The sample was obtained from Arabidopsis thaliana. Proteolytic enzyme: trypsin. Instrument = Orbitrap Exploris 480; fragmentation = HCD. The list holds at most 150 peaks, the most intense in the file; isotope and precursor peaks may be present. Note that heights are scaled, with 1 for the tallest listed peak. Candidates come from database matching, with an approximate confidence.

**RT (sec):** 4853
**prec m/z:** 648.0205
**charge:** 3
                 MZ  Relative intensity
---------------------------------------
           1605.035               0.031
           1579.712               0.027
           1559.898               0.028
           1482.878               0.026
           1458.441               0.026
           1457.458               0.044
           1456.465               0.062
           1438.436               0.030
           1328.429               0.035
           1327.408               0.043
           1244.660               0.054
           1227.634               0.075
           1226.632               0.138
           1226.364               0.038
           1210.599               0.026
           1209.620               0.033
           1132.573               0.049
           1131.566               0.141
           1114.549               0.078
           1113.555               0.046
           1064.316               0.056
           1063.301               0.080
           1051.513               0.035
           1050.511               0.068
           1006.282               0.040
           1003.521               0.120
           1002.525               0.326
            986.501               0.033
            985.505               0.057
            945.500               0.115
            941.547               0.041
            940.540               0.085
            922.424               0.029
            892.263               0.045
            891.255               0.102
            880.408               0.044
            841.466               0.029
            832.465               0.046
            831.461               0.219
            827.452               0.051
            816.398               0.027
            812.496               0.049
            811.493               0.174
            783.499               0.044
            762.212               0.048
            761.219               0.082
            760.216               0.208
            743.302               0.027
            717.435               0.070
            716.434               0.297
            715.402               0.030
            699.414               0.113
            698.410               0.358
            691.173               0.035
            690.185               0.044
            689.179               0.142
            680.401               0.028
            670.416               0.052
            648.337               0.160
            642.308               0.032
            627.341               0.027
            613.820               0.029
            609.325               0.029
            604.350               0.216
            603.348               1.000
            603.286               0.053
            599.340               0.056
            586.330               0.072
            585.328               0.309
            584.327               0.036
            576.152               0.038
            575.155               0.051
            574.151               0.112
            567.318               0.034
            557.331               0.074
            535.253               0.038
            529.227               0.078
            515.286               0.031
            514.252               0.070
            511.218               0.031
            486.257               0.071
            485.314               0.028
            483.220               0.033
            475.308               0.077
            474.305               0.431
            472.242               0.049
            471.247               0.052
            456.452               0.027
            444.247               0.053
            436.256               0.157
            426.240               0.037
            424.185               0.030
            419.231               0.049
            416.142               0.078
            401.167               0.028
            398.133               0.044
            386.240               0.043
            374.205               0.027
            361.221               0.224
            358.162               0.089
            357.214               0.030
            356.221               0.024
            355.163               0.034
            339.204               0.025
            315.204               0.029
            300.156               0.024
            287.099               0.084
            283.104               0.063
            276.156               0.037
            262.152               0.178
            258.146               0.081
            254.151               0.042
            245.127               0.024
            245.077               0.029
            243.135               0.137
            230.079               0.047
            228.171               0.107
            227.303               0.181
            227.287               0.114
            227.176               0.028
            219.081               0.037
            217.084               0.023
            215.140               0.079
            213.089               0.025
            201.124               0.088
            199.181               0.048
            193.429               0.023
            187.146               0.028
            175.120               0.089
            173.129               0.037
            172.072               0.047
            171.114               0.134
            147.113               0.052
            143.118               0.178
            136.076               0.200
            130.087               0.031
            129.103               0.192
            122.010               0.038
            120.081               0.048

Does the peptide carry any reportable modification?
None to report.

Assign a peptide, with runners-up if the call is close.
VKDEIILEGNDIELVSR
Chance of being right: 0.99

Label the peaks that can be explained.
GN internal at 172.072; y1 at 175.120; II-CO internal at 199.181; EI-CO internal at 215.140; DE-CO internal at 217.084; II internal at 227.176; b2 at 228.171; ND internal at 230.079; EI internal at 243.135; DE internal at 245.077; y2-NH3 at 245.127; y2 at 262.152; GND internal at 287.099; LEG internal at 300.156; a3 at 315.204; EII internal at 356.221; DEI internal at 358.162; y3 at 361.221; EGND internal at 416.142; a4 at 444.247; DEII internal at 471.247; b4 at 472.242; y4 at 474.305; y4 M+1 at 475.308; KDEI internal at 486.257; a5 at 557.331; b5-H2O at 567.318; b5 at 585.328; b5 M+1 at 586.330; y5 at 603.348; y5 M+1 at 604.350; b11++ at 613.820; a6 at 670.416; b6-H2O at 680.401; b6 at 698.410; b6 M+1 at 699.414; y6 at 716.434; y6 M+1 at 717.435; a7 at 783.499; b7 at 811.493; b7 M+1 at 812.496; y7 at 831.461; y7 M+1 at 832.465; b8 at 940.540; b8 M+1 at 941.547; y8 at 945.500; y9-NH3 at 985.505; y9-NH3 M+1 at 986.501; y9 at 1002.525; y9 M+1 at 1003.521; y10-H2O at 1113.555; y10-NH3 at 1114.549; y10 at 1131.566; y10 M+1 at 1132.573; b11 at 1226.632; b11 M+1 at 1227.634; y11 at 1244.660

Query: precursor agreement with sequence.
Against the calculated m/z of 648.0212, the error is -1.1 ppm.

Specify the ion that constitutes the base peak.
Ion: y5. m/z: 603.348. Corresponds to the last 5 residues (ELVSR), charge 1+.

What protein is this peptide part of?
Large ribosomal subunit protein uL6x (RPL9D, Q9SZX9), residues 143 to 159 (other genes whose proteins hold it: 2).

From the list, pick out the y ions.
y1, y2, y3, y4, y5, y6, y7, y8, y9, y10 and y11.